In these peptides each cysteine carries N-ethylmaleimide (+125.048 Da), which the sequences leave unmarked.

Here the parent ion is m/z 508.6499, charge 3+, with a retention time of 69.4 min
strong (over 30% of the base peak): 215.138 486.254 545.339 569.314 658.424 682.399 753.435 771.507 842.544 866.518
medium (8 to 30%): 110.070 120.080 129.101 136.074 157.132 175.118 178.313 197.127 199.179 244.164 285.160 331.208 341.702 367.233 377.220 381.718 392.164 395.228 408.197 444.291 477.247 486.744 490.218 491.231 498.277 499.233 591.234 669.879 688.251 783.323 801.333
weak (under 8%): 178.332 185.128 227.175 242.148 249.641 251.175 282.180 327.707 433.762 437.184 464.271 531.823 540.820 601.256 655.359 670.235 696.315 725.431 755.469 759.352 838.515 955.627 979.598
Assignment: RVNQAIALITIGVR
How sure: confident
Elemental formula: C67H122N22O18; Calculated monoisotopic mass: 1522.9307 Da; Intensity explained: 66%; Bond coverage: 9 of 13; Measured neutral mass: 1522.928 Da; Order taken from the database: R1-Q4, G12-V13
Marked peaks: 175.118 (y1 +R), 331.208 (y3 +GV), 444.291 (y4 +I), 545.339 (y5 +T), 658.424 (y6 +I), 771.507 (y7 +L), 842.544 (y8 +A), 955.627 (y9 +I), 498.277 (b4), 249.641 (b4^2), 569.314 (b5 +A), 285.160 (b5^2), 682.399 (b6 +I), 341.702 (b6^2), 753.435 (b7 +A), 377.220 (b7^2), 866.518 (b8 +L), 433.762 (b8^2), 979.598 (b9 +I), 120.080 (b2-NH3^2), 531.823 (b10-H2O^2), 157.132 (int. AI-CO), 185.128 (int. AI), 197.127 (int. IT-H2O), 199.179 (int. LI-CO), 215.138 (int. IT), 227.175 (int. LI)

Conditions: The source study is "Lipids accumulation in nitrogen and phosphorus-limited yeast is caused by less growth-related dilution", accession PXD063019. Species listed for the study: Yarrowia lipolytica and Rhodotorula toruloides. Recorded for this sample: strain: IFO0880; material: cells; method: label-free data-dependent acquisition, Orbitrap Fusion Lumos. Protein cleavage by trypsin. Fragmentation: HCD.